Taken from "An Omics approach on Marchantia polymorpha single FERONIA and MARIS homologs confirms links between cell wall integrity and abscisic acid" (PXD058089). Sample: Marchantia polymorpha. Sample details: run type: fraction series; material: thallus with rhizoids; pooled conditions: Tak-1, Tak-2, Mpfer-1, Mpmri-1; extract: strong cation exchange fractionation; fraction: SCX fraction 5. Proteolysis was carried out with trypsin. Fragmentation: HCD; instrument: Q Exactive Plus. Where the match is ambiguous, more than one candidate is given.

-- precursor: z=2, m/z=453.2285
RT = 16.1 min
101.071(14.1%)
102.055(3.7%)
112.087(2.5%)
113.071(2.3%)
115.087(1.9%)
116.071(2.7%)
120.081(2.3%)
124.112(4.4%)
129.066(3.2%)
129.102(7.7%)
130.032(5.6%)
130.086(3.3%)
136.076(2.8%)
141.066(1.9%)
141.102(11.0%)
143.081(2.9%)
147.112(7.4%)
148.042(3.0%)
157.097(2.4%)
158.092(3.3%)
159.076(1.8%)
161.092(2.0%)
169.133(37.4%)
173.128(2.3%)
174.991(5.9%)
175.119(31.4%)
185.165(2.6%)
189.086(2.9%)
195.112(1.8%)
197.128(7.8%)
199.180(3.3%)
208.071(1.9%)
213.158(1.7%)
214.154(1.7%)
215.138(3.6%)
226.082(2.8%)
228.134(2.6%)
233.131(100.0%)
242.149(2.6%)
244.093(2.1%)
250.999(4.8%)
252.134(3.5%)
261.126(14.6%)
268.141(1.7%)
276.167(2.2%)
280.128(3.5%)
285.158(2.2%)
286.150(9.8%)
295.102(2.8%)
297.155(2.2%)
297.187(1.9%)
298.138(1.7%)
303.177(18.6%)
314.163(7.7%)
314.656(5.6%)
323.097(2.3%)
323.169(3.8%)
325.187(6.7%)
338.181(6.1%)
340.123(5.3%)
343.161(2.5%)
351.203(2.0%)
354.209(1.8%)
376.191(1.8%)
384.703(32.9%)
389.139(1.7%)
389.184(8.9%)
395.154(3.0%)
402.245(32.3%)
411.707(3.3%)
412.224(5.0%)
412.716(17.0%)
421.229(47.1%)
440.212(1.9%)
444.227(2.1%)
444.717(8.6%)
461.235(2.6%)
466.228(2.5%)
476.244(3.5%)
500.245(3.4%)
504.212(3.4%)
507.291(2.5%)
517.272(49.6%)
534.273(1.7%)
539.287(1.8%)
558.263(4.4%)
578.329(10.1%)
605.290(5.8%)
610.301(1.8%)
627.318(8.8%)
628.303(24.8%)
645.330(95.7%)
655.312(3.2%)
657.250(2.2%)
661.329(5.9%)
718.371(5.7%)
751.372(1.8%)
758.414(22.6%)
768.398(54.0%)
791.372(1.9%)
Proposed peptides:
  M[Oxidation]LQDVQR 99%
Mods: oxidation on M1
Formula: C36H64N12O13S
Monoisotopic mass: 904.4437 Da
Explained intensity: 60%
Protein match: STI1 domain-containing protein (AXG93_2953s1090, A0A176WLB3)
Neutral mass: 904.442 Da
Ions assigned: 175.119 (y1), 303.177 (y2), 402.245 (y3), 517.272 (y4), 645.330 (y5), 323.169 (y5(2+)), 758.414 (y6), 261.126 (b2), 389.184 (b3), 504.212 (b4), 158.092 (y1-17), 286.150 (y2-17), 500.245 (y4-17), 627.318 (y5-18), 628.303 (y5-17), 314.163 (y5-18(2+)), 314.656 (y5-17(2+)), 197.128 (b2-64), 325.187 (b3-64), 440.212 (b4-64), 233.131 (a2), 421.229 (prec-64(2+)), 444.227 (prec-18(2+)), 444.717 (prec-17(2+)), 214.154 (int. LQ-28), 228.134 (int. VQ), 242.149 (int. LQ), 244.093 (int. QD), 343.161 (int. QDV), 101.071 (immonium Q), 112.087 (immonium R-17)